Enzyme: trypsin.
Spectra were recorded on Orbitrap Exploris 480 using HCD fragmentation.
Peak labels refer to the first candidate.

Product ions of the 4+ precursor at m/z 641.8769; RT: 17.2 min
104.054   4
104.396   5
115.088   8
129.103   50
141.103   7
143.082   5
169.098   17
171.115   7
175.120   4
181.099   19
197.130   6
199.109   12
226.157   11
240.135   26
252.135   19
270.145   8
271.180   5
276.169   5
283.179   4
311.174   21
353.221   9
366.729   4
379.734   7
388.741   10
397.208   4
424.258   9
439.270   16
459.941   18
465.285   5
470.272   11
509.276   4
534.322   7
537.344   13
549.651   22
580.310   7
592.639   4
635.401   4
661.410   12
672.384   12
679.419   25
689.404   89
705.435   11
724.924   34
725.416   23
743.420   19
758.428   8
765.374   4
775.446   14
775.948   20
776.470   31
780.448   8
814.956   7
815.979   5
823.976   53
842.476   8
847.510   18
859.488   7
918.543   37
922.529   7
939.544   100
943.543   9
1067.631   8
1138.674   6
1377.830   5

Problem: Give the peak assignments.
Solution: y1 +R = 175.120, y7 = 672.384, y8 +A = 743.420, y10 +PV = 939.544, y10^2 = 470.272, y11 +K = 1067.631, y11^2 = 534.322, y12 +A = 1138.674, y15^2 +PAA = 689.404, y15^3 = 459.941, y16^2 +A = 724.924, y17^2 +T = 775.446, y18^2 +P = 823.976, y18^3 = 549.651, y19^2 +A = 859.488, y21^2 +PA = 943.543, b2 +AA = 143.082, b3 +P = 240.135, b5 +KP = 465.285, b7 +IT = 679.419, b8 +P = 776.470, b8^2 = 388.741, b9 +A = 847.510, b9^2 = 424.258, b10 +A = 918.543, y2-NH3 = 271.180, b7-H2O = 661.410, b8-H2O^2 = 379.734, a2 = 115.088, AP-CO internal = 141.103, AP internal = 169.098, VA internal = 171.115, TP-H2O internal = 181.099, PV internal = 197.130, TP internal = 199.109, PK internal = 226.157, TPA-H2O internal = 252.135, TPA internal = 270.145, APAA internal = 311.174, PAAAK internal = 439.270, PAAPTA internal = 509.276, PKPIT internal = 537.344, y17^2 13C = 775.948

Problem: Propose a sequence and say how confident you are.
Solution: AAPKPITPAAPTAPAAAKPVAGGGNVIR (prob. 99%)

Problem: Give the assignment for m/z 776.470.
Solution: m/z 776.470 is b8: the first 8 residues (AAPKPITP), charge 1+.

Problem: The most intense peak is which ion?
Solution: For m/z 939.544, the assignment is y10: the last 10 residues (PVAGGGNVIR), charge 1+.

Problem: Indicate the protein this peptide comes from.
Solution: Colicin transporter (C3Y92_00180, A0A4V0YQB7, Solidesulfovibrio carbinolicus), residues 238 to 265.